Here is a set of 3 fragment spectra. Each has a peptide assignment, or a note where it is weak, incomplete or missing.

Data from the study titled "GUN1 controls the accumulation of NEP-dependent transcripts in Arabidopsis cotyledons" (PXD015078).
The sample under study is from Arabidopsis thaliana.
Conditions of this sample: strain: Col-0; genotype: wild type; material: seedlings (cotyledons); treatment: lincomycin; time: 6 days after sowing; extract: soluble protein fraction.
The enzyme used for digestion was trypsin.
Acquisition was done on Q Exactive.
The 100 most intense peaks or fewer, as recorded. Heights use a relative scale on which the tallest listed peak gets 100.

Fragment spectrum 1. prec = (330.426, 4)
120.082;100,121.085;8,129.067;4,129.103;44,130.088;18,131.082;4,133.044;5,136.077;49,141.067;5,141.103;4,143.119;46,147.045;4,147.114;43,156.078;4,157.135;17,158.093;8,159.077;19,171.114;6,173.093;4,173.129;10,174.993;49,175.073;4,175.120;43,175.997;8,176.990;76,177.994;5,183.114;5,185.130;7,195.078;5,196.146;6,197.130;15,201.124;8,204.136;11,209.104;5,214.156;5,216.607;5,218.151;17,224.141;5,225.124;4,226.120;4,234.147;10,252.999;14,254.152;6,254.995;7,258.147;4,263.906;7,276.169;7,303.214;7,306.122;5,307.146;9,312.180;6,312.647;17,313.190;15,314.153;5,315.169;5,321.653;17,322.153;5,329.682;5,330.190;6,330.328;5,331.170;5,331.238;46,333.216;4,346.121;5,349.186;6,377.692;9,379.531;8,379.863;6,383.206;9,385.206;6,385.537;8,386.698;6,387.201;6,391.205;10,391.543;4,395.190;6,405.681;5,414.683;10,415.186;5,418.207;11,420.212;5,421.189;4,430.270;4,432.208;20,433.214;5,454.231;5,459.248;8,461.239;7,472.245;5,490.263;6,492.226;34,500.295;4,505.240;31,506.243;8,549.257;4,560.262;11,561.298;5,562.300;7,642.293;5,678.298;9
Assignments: no ion series assigned
Sequence: unknown
Neutral mass: 1317.675 Da

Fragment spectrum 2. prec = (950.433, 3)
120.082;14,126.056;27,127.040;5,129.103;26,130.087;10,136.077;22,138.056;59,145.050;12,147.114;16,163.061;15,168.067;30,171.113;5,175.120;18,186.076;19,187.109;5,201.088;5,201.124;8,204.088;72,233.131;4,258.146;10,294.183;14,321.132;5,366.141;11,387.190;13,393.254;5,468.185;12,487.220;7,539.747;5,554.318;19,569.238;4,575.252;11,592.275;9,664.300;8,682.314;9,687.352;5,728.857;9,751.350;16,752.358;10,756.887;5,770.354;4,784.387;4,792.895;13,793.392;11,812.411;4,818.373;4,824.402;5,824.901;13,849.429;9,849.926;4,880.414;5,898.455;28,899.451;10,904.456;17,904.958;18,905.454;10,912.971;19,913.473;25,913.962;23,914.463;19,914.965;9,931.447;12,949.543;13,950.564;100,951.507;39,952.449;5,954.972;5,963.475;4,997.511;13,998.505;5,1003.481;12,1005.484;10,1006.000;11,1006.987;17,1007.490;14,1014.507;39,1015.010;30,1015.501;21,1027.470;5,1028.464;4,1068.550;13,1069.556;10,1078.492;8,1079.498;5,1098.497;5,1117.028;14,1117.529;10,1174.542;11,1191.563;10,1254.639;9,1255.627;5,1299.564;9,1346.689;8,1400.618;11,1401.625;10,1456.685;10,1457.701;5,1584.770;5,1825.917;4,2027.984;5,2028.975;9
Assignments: no ion series assigned
Sequence: unknown
Neutral mass: 2848.277 Da

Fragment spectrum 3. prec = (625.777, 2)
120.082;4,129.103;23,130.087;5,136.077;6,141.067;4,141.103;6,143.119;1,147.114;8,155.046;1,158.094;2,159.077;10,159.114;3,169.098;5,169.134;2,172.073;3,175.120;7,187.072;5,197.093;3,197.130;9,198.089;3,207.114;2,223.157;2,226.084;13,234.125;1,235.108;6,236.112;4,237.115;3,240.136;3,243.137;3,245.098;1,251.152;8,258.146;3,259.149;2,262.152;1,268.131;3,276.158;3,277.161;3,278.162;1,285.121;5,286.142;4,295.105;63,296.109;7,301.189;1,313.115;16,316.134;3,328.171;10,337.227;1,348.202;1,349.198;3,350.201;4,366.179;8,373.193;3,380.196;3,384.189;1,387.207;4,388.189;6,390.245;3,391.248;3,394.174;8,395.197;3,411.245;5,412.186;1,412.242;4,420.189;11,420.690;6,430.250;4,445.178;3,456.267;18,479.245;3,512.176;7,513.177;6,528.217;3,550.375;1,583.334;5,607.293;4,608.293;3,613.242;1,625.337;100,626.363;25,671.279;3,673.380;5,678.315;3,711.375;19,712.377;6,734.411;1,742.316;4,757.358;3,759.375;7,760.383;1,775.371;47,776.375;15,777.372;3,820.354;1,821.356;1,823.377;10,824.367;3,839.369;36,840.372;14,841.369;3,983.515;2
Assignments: no ion series assigned
Sequence: no peptide assigned
Neutral mass: 1249.539 Da